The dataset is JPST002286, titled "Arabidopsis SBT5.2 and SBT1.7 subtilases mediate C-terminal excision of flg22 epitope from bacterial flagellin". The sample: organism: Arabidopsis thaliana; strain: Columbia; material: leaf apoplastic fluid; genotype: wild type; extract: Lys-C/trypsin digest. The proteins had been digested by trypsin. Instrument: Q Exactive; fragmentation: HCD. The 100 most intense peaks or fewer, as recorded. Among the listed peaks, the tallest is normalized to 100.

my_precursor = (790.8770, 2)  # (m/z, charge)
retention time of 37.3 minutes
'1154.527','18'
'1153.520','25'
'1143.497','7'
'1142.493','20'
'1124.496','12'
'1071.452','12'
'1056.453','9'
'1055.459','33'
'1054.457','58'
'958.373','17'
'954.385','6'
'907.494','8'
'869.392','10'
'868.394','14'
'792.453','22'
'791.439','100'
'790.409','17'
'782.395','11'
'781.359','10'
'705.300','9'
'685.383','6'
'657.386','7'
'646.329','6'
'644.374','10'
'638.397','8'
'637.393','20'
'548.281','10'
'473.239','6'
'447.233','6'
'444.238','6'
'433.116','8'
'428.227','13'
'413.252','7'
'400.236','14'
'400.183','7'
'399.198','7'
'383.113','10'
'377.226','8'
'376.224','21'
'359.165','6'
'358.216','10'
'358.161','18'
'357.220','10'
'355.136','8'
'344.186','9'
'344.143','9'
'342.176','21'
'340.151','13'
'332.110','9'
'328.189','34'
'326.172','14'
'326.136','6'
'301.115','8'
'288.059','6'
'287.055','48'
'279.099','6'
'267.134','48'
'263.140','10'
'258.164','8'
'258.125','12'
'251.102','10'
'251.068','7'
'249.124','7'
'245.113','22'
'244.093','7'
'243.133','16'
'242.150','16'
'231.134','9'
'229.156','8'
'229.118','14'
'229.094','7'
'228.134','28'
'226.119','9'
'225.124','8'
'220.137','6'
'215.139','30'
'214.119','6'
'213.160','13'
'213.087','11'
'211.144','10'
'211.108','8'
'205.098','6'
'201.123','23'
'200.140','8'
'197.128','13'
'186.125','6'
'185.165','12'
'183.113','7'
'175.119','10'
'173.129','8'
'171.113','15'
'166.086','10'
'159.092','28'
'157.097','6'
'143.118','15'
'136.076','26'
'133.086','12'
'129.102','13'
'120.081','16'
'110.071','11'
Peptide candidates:
1. AVAWVGESGGAYNSGR [0.99]
Mods: none | Formula: C68H101N21O23 | Monoisotopic mass: 1579.7379 Da | Error: +1.0 ppm | Backbone bonds with an ion: 7 of 15 | Order not fixed by the main ion series: A1-V2, G6-E7, G9-G15
What each peak is: 175.119 (y1 +R) | 781.359 (y8) | 868.394 (y9 +S) | 1054.457 (y11 +GE) | 1153.520 (y12 +V) | 171.113 (b2 +AV) | 242.150 (b3 +A) | 428.227 (b4 +W) | 782.395 (b8-H2O) | 143.118 (a2) | 400.236 (a4) | 136.076 (immonium Y) | 159.092 (immonium W) | 869.392 (y9 13C) | 1055.459 (y11 13C) | 1154.527 (y12 13C)